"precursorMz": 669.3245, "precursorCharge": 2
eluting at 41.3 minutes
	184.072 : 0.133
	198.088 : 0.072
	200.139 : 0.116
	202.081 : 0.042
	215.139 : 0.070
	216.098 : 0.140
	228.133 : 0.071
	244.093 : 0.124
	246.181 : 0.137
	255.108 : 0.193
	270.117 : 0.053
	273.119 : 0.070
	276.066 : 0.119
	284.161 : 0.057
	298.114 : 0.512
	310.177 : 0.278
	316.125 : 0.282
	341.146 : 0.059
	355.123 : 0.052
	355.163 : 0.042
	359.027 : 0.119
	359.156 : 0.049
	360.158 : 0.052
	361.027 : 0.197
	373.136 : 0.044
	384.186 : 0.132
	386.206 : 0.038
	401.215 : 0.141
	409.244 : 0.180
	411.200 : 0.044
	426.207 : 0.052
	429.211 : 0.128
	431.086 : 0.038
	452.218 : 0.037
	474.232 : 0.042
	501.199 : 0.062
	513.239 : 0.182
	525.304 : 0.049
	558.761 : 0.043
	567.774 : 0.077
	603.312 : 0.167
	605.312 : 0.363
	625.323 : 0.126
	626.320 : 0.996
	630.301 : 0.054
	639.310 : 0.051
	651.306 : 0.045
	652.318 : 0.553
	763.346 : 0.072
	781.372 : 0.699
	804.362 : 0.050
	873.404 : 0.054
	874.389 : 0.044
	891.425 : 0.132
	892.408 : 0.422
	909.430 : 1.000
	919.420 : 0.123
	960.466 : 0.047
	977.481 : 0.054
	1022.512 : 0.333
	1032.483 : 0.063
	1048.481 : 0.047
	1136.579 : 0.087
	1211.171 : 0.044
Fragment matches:
| m/z | ion |
|---|---|
| 246.18 | y2 +VK |
| 409.24 | y3 +Y |
| 781.37 | y6 +ENE |
| 909.43 | y7 +Q |
| 1022.51 | y8 +I |
| 202.08 | b2 +[+43.0058]-GT |
| 316.13 | b3 +N |
| 429.21 | b4 +I |
| 891.43 | y7-H2O |
| 892.41 | y7-NH3 |
| 184.07 | b2-H2O |
| 298.11 | b3-H2O |
| 411.20 | b4-H2O |
| 401.22 | a4 |
| 198.09 | int. TN-H2O |
| 200.14 | int. NI-CO |
| 216.10 | int. TN |
| 228.13 | int. NI |
| 244.09 | int. EN |
| 355.12 | int. ENE-H2O |
| 373.14 | int. ENE |
Possible peptides:
- [+43.0058]-GTNIQENEYVK (99%)
Formula: C56H88N16O22 | Precursor error: +6.4 ppm | Matched intensity: 48% | Cleavages seen: 6 of 10 | Protein: Protein pelota homolog (PELO, Q9BRX2) | Organism: Homo sapiens | Observed mass: 1336.634 Da | Residues the ladder does not order: G1-T2, E6-E8, V10-K11

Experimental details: The analysed material came from Homo sapiens. Conditions of this sample: run type: fraction series; material: cell lysate tryptic digest; method: 2D SCX-RP UHPLC-MS/MS, short gradients; fraction: SCX flow-through. Digestion: trypsin. These are HCD spectra.